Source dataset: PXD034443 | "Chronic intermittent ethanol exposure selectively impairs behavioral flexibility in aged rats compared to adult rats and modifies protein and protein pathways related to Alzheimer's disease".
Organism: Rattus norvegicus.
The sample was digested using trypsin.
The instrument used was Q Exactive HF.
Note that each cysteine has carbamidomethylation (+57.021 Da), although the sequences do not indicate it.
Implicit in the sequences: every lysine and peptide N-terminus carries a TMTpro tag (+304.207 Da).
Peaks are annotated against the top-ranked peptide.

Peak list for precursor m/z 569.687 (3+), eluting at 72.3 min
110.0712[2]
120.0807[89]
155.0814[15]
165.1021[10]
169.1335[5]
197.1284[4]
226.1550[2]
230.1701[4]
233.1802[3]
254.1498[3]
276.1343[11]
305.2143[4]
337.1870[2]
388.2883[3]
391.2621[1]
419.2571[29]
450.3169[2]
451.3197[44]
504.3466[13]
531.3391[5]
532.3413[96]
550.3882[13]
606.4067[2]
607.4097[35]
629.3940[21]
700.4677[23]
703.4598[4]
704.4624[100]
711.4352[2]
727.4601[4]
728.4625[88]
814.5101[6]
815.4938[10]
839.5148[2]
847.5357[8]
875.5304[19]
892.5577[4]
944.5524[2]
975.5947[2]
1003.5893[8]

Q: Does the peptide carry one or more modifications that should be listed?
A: No modifications to list.

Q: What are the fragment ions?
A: y1 +K = 451.3197; y2 +V = 550.3882; y3 +G = 607.4097; y4 +P = 704.4624; b1 +N = 419.2571; b2 +L = 532.3413; b3 +P = 629.3940; b4 +V = 728.4625; b5 +F = 875.5304; b6 +Q = 1003.5893; y5-NH3 = 815.4938; b4-NH3 = 711.4352; a1 = 391.2621; a2 = 504.3466; a4 = 700.4677; a5 = 847.5357; a6 = 975.5947; internal PG = 155.0814; internal PV-CO = 169.1335; internal PV = 197.1284; internal PGV = 254.1498; internal FQ = 276.1343; immonium F = 120.0807; cleaved tag = 305.2143

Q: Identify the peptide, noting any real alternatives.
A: NLPVFQPGVK
Match probability: 99%

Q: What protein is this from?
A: Exocyst complex component 7 (Exoc7, O54922), residues 552 to 561.

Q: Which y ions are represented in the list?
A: y1, y2, y3 and y4.

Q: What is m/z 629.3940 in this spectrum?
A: At m/z 629.3940 the ion is b3, which denotes the first 3 residues (NLP), charge 1+.